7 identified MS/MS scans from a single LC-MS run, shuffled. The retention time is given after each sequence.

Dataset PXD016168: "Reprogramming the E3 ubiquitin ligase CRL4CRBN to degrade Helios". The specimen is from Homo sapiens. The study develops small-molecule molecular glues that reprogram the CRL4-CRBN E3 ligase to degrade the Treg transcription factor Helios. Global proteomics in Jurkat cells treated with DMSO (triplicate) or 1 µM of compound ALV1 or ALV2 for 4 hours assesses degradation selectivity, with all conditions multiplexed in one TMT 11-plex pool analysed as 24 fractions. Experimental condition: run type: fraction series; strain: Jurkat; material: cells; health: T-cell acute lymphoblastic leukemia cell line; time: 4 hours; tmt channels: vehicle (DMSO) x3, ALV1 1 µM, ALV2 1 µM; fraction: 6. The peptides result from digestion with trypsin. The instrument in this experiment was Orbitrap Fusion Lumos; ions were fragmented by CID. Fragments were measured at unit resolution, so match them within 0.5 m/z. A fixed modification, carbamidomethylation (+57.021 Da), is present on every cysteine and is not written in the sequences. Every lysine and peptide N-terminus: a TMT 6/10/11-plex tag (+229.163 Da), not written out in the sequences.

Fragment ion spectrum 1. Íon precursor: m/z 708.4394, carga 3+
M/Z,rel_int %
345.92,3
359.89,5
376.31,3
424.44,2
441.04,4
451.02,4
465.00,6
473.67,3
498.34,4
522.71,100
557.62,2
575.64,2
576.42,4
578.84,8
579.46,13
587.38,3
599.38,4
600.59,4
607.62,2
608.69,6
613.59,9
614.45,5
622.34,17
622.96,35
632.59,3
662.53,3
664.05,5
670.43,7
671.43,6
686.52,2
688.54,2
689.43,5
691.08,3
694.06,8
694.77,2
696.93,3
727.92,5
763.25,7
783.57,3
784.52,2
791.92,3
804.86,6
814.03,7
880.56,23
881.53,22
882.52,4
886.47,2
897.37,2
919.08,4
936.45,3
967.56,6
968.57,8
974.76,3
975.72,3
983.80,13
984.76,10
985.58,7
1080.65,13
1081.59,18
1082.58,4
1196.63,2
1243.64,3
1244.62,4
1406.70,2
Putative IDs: {"KMPLDLSPLATPIIR": "99%"}
Peak annotations: 498.34 y4+, 599.38 y5+, 670.43 y6+, 783.57 y7+, 880.56 y8+, 441.04 y8++, 967.56 y9+, 1080.65 y10+, 587.38 b1+, 522.71 b5++, 578.84 b6++, 1243.64 b7+, 622.34 b7++, 613.59 b7-H2O++, 784.52 y7+ iso1
Recorded at 185.2 min

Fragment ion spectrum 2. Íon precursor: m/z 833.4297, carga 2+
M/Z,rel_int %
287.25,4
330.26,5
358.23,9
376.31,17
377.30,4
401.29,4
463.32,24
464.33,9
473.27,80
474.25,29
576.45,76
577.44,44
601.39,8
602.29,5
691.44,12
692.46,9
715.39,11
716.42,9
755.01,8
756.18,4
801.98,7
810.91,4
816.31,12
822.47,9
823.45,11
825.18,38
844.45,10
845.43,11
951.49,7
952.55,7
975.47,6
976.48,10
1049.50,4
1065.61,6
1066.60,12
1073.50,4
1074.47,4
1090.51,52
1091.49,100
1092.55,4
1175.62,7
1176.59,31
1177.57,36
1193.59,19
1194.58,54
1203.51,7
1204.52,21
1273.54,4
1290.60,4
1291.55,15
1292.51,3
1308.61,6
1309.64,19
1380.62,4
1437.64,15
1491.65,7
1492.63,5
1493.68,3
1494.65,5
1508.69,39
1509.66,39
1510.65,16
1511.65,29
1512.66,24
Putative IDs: {"GADQNEMDISK": "99%"}
Peak annotations: 376.31 y1+, 463.32 y2+, 576.45 y3+, 691.44 y4+, 822.47 y5+, 951.49 y6+, 1065.61 y7+, 1193.59 y8+, 1308.61 y9+, 287.25 b1+, 358.23 b2+, 473.27 b3+, 601.39 b4+, 715.39 b5+, 844.45 b6+, 975.47 b7+, 1090.51 b8+, 1203.51 b9+, 1176.59 y8-NH3+, 1291.55 y9-NH3+, 1073.50 b8-NH3+, 1273.54 b10-NH3+, 330.26 a2+, 377.30 y1+ iso1, 464.33 y2+ iso1, 474.25 b3+ iso1, 1292.51 y9-NH3+ iso1
Recorded at 37.2 min

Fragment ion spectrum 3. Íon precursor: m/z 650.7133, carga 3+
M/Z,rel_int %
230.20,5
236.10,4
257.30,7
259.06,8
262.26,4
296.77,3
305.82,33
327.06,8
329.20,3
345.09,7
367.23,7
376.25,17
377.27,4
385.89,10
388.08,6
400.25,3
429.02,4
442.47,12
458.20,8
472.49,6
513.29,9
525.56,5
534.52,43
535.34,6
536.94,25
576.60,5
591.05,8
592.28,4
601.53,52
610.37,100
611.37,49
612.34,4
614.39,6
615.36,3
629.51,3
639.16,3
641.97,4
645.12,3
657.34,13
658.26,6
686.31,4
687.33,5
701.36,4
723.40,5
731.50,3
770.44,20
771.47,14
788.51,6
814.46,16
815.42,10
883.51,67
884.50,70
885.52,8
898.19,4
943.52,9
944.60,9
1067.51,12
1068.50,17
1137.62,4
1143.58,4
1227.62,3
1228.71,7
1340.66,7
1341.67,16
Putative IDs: {"AVQELLPSCIPHK": "99%"}
Peak annotations: 376.25 y1+, 513.29 y2+, 257.30 y2++, 610.37 y3+, 305.82 y3++, 723.40 y4+, 883.51 y5+, 591.05 y8++, 400.25 b2+, 657.34 b4+, 770.44 b5+, 385.89 b5++, 1227.62 b9+, 614.39 b9++, 1340.66 b10+, 442.47 b6++ or y5++, 534.52 b8++ or y7++, 1067.51 y7+ or b8+, 377.27 y1+ iso1, 611.37 y3+ iso1, 658.26 b4+ iso1
Recorded at 106.0 min

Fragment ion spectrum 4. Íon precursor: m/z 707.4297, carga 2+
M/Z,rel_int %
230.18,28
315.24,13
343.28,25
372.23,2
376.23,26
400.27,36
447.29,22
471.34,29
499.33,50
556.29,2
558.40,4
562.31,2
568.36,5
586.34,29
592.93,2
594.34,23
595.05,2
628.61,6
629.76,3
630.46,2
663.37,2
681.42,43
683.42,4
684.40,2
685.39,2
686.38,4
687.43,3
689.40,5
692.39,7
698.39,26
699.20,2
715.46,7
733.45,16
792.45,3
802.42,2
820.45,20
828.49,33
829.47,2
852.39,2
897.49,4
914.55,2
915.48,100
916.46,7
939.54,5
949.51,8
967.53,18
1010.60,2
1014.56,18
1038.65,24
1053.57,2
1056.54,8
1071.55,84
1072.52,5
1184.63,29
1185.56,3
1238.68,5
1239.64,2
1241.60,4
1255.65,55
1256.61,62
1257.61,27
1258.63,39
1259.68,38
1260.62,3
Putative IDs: {"LGVSFSFAK": "99%"}
Peak annotations: 376.23 y1+, 447.29 y2+, 594.34 y3+, 681.42 y4+, 828.49 y5+, 915.48 y6+, 1014.56 y7+, 1071.55 y8+, 343.28 b1+, 400.27 b2+, 499.33 b3+, 586.34 b4+, 733.45 b5+, 820.45 b6+, 967.53 b7+, 1038.65 b8+, 663.37 y4-H2O+, 897.49 y6-H2O+, 1053.57 y8-H2O+, 568.36 b4-H2O+, 715.46 b5-H2O+, 802.42 b6-H2O+, 949.51 b7-H2O+, 315.24 a1+, 372.23 a2+, 471.34 a3+, 558.40 a4+, 792.45 a6+, 939.54 a7+, 1010.60 a8+, 698.39 precursor-H2O++, 829.47 y5+ iso1, 916.46 y6+ iso1, 1072.52 y8+ iso1
Recorded at 152.0 min

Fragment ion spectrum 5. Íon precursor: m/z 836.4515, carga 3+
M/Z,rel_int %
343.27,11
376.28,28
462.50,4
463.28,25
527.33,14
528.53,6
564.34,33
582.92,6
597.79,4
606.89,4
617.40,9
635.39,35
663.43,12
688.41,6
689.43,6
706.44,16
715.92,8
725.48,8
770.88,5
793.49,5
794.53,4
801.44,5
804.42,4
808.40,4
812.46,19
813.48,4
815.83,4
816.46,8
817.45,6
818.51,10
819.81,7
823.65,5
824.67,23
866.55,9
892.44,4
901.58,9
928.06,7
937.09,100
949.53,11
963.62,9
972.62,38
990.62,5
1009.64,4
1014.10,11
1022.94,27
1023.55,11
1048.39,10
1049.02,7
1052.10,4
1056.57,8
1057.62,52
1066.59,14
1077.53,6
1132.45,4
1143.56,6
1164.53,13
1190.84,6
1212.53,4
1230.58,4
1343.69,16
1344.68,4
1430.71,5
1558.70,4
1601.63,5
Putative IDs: {"LPSPTSPFSSLSQDQAATSK": "99%"}
Peak annotations: 376.28 y1+, 463.28 y2+, 564.34 y3+, 635.39 y4+, 706.44 y5+, 949.53 y7+, 1077.53 y8+, 1164.53 y9+, 582.92 y9++, 343.27 b1+, 527.33 b3+, 725.48 b5+, 812.46 b6+, 1056.57 b8+, 1143.56 b9+, 1230.58 b10+, 1343.69 b11+, 1430.71 b12+, 715.92 b12++, 1558.70 b13+, 901.58 b15++, 937.09 b16++, 972.62 b17++, 1022.94 b18++, 1066.59 b19++, 617.40 y4-H2O+, 688.41 y5-H2O+, 689.43 y5-NH3+, 816.46 y6-H2O+, 606.89 b10-H2O++, 663.43 b11-H2O++, 770.88 b13-H2O++, 928.06 b16-H2O++, 963.62 b17-H2O++, 1014.10 b18-H2O++, 1057.62 b19-H2O++, 813.48 b6+ iso1, 1344.68 b11+ iso1
Recorded at 137.8 min

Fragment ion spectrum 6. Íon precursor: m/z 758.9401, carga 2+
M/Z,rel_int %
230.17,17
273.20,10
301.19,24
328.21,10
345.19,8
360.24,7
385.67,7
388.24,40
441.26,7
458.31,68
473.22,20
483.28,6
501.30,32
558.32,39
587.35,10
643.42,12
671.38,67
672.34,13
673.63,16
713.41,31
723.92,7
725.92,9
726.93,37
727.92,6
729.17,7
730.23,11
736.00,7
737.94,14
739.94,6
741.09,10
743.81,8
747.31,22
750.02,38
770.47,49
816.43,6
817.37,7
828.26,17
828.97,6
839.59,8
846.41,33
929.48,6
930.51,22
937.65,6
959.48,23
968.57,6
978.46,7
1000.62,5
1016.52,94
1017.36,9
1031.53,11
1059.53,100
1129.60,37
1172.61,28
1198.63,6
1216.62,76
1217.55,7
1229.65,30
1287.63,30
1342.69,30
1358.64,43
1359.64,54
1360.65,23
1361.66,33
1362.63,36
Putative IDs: {"ASLGLVCEIGLR": "99%"}
Peak annotations: 345.19 y3+, 458.31 y4+, 587.35 y5+, 747.31 y6+, 846.41 y7+, 959.48 y8+, 1016.52 y9+, 1129.60 y10+, 1216.62 y11+, 301.19 b1+, 388.24 b2+, 501.30 b3+, 558.32 b4+, 671.38 b5+, 770.47 b6+, 930.51 b7+, 1059.53 b8+, 1172.61 b9+, 1229.65 b10+, 1342.69 b11+, 328.21 y3-NH3+, 441.26 y4-NH3+, 730.23 y6-NH3+, 1198.63 y11-H2O+, 483.28 b3-H2O+, 273.20 a1+, 360.24 a2+, 473.22 a3+, 643.42 a5+, 1031.53 a8+, 750.02 precursor-H2O++, 672.34 b5+ iso1, 1017.36 y9+ iso1, 1217.55 y11+ iso1
Recorded at 143.6 min

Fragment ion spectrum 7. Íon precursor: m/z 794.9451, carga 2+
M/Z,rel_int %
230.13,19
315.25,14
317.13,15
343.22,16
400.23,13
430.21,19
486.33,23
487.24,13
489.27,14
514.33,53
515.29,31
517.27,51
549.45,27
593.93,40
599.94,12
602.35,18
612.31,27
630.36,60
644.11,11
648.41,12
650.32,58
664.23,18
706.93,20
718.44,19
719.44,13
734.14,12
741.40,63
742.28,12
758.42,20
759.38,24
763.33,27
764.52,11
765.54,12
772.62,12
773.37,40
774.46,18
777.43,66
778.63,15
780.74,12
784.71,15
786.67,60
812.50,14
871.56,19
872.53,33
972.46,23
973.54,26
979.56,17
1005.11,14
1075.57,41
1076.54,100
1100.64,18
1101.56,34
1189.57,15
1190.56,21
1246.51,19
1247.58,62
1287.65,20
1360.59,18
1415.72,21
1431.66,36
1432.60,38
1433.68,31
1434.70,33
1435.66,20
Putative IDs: {"LGNPFLTQWQR": "99%"}
Peak annotations: 489.27 y3+, 718.44 y5+, 1075.57 y8+, 1189.57 y9+, 1246.51 y10+, 343.22 b1+, 400.23 b2+, 514.33 b3+, 758.42 b5+, 871.56 b6+, 972.46 b7+, 1100.64 b8+, 315.25 a1+, 486.33 a3+
Recorded at 149.5 min